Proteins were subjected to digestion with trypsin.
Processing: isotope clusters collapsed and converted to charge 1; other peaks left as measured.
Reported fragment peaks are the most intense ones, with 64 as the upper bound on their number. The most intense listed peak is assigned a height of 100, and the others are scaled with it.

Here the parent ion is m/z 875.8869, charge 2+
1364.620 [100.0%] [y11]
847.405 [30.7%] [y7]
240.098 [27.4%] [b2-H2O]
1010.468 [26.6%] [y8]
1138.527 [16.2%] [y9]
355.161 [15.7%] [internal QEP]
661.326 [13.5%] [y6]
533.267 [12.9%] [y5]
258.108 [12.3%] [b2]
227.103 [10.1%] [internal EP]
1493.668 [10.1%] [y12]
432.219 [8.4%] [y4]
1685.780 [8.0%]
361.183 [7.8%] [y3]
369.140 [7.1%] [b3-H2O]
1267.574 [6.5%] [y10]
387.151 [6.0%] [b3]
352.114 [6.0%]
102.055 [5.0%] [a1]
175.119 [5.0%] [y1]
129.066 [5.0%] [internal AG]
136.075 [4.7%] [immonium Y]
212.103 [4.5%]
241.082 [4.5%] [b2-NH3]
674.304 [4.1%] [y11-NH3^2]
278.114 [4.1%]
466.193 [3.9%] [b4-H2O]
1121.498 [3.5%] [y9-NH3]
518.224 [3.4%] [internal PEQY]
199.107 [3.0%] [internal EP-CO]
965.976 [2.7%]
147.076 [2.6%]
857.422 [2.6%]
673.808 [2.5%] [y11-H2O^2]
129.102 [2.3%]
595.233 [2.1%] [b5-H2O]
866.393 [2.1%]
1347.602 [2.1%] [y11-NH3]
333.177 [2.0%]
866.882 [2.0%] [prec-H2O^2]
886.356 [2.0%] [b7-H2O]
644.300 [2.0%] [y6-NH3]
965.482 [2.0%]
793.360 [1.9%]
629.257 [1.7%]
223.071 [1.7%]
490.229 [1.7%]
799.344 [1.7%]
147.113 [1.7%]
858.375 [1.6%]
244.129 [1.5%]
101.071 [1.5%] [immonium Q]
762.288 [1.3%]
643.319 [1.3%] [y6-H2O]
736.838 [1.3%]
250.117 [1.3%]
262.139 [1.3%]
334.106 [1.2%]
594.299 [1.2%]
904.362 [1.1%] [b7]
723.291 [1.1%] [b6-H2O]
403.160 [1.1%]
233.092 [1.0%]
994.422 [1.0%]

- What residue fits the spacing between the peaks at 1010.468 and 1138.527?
  The two peaks differ by 128.059; this matches glutamine (Q), residue mass 128.059.

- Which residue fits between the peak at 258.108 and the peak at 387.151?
  The gap amounts to 129.043; the matching residue is glutamate (E) at residue mass 129.043.

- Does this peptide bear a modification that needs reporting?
  No, none to report.

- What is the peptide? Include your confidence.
  1. EQEPEQYWQTAGER [very strong]

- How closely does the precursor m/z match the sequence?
  Compared with the calculated m/z (875.8870), the error amounts to -0.1 ppm.